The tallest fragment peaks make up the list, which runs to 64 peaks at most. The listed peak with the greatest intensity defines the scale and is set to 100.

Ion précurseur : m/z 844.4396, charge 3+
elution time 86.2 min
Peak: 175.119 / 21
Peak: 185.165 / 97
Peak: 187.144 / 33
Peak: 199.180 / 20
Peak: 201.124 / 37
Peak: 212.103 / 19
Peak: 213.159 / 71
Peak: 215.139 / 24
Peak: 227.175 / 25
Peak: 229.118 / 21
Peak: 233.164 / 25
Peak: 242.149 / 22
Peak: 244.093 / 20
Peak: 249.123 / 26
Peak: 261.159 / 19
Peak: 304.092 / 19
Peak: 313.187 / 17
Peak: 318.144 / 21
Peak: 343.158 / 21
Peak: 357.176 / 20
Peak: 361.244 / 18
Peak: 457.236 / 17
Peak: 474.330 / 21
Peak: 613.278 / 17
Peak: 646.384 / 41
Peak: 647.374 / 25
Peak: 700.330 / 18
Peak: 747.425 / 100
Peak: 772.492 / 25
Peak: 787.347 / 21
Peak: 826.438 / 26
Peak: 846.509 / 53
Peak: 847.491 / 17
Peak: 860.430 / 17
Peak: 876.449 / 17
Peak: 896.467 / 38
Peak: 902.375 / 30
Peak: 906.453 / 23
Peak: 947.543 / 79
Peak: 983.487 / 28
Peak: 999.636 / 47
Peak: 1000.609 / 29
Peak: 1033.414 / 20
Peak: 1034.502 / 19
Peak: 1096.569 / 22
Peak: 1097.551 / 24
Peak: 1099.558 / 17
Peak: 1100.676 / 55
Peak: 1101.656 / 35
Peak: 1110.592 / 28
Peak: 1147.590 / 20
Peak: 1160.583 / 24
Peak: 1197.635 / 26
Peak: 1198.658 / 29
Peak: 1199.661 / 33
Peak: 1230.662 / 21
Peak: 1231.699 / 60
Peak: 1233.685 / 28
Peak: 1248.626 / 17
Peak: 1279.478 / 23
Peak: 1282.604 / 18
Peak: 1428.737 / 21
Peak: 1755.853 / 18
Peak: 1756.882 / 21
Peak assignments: 361.244: y3 +TIK, 474.330: y4 +L, 646.384: y6 +GD, 747.425: y7 +T, 846.509: y8 +V, 947.543: y9 +T, 1110.592: y10 +Y, 1197.635: y11 +S, 1755.853: y16, 213.159: b2 +LV, 647.374: b6, 983.487: y18-17(2+), 185.165: a2
Call: LVFTSVKPMNDTSYTVTGDLTIK picked at isotope +1
Est. probability: 0.75
Other possibilities: LVFTSVKPMN[Deamidated]DTSYTVTGDLTIK, probability 0.10; none of these, probability 0.15
Deamidation and a 13C precursor both add about 1 Da.

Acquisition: In terms of species, the sample is from Maribacter sp. MAR_2009_72. The digest was prepared with trypsin. Acquisition details: instrument Q Exactive HF, fragmentation HCD.